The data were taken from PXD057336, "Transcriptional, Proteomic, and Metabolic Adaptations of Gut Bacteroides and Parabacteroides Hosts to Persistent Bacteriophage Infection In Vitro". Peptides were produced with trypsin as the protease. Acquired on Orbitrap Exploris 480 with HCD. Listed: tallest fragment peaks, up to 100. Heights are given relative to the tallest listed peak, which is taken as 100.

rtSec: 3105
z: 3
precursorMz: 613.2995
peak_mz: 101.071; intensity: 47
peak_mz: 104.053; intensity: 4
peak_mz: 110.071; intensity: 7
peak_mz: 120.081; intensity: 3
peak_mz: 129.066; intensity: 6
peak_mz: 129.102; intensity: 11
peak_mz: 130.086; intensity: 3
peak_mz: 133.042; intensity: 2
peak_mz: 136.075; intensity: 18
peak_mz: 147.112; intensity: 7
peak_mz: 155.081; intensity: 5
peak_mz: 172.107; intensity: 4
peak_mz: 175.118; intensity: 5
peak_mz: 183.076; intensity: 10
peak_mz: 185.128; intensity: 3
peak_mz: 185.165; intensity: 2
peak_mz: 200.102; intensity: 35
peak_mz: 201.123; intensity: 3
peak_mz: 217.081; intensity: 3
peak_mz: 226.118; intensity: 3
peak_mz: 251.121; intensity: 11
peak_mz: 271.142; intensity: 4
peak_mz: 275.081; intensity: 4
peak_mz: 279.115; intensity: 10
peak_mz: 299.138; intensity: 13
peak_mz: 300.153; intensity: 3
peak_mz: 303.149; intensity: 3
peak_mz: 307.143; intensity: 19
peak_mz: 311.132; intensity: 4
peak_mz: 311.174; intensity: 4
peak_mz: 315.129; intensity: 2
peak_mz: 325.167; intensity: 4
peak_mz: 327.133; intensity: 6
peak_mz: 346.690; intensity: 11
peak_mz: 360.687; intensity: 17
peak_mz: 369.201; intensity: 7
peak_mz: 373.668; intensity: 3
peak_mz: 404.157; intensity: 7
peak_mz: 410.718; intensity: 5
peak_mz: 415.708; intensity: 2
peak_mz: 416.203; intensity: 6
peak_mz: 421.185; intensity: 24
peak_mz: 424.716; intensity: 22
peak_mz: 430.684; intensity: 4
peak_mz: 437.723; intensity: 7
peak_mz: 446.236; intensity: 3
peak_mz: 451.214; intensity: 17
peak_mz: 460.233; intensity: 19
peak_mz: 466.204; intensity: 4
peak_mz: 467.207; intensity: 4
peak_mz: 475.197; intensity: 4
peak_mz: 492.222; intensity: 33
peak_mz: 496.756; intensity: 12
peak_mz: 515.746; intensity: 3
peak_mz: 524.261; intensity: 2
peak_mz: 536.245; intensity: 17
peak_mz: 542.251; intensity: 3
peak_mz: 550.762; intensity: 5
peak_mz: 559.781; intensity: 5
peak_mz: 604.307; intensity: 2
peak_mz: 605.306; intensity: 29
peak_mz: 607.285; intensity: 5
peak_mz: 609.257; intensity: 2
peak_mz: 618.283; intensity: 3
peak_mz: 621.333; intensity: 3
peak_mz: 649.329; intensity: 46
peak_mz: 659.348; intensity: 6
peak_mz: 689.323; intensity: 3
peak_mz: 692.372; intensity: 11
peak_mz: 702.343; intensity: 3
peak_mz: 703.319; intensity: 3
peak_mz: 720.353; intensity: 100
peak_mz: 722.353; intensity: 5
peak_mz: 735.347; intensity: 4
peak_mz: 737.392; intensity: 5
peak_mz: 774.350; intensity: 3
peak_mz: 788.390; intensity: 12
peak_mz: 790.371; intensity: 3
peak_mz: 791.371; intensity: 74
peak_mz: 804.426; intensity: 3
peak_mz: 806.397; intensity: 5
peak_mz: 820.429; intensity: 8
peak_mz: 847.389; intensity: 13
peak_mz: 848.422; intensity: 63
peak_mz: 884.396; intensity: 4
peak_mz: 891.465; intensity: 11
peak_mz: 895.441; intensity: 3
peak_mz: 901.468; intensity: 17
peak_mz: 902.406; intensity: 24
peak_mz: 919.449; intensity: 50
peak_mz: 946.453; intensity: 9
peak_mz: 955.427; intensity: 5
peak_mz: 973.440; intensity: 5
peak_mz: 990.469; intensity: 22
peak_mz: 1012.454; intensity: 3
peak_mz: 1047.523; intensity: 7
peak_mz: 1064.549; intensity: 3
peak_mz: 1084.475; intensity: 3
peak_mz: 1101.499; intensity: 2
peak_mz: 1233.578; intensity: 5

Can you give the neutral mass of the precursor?
It is 1836.877 Da, since (m/z − 1.00728) × 3 gives that value.

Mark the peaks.
imm(Q) at 101.07 | y1-H2O at 129.10 | y1-NH3 at 130.09 | imm(C(cam)) at 133.04 | imm(Y) at 136.08 | y1 at 147.11 | int AQ-CO at 172.11 | int LA at 185.13 | int AQ at 200.10 | int SE at 217.08 | int AQA at 271.14 | int NC(cam) at 275.08 | int ADL at 300.15 | y2 at 307.14 | int QAD at 315.13 | b5^2 at 325.17 | b6^2 at 360.69 | y3-NH3 at 404.16 | b7-H2O^2 at 415.71 | b7-NH3^2 at 416.20 | y3 at 421.19 | b7^2 at 424.72 | y8-H2O^2 at 451.21 | b8^2 at 460.23 | y4-NH3 at 475.20 | y4 at 492.22 | b9-NH3^2 at 515.75 | b9^2 at 524.26 | b4 at 536.25 | y10-H2O^2 at 550.76 | b10^2 at 559.78 | y5 at 605.31 | a5 at 621.33 | b5 at 649.33 | y7-NH3 at 774.35 | y7 at 791.37 | a7 at 820.43 | b7 at 848.42 | y8-NH3 at 902.41 | prec^2 at 919.45 | y9-NH3 at 973.44 | y9 at 990.47 | b9 at 1047.52 | y10-NH3 at 1101.50 | b11 at 1233.58

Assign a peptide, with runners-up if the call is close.
* YRSELAQAQADLANC(cam)K - 99%

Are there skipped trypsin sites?
Yes, 1; the enzyme did not cut after R2.

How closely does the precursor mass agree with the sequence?
The deviation from the calculated m/z of 613.3002 is -1.2 ppm.